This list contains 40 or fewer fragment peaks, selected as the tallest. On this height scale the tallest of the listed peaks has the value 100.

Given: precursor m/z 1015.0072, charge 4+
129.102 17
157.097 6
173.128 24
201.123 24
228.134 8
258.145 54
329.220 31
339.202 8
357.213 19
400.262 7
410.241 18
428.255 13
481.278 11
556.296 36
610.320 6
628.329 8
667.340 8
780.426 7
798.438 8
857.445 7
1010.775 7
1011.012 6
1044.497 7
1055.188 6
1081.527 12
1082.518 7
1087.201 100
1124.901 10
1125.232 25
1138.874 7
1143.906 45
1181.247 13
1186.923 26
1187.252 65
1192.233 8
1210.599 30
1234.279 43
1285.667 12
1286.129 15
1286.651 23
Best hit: SLGVAAEGLPDQYADGEAARVWQLYIGDTRSRTAEYK
Match probability: 90%
Mods: none | Elemental formula: C178H274N50O59 | Calculated mass: 4055.9977 Da | Matched intensity: 85% | Source protein: Glycine N-methyltransferase (GNMT, Q14749) | Residues: 10-46 | Organism: Homo sapiens
Ion assignments:
129.10,y_1-H2O
157.10,internal-GV
173.13,a_2
201.12,b_2
228.13,internal-GVA
258.15,b_3
329.22,a_4
339.20,b_4-H2O
357.21,b_4
410.24,b_5-H2O
428.26,b_5
481.28,b_6-H2O
556.30,y_9++
610.32,b_7-H2O
628.33,b_7
667.34,b_8-H2O
780.43,b_9-H2O
798.44,b_9
857.45,y_22+++
1087.20,y_28+++
1124.90,y_29+++
1125.23,y_29+++ isotope
1143.91,y_30+++
1186.92,y_31+++
1187.25,y_31+++ isotope
1210.60,y_32+++
1234.28,y_33+++
1285.67,y_22++

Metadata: This sample is of Homo sapiens origin. Conditions of this sample: method: Q Exactive, LC-MS/MS. Peptides were generated by digestion with trypsin. Fragmentation used: HCD.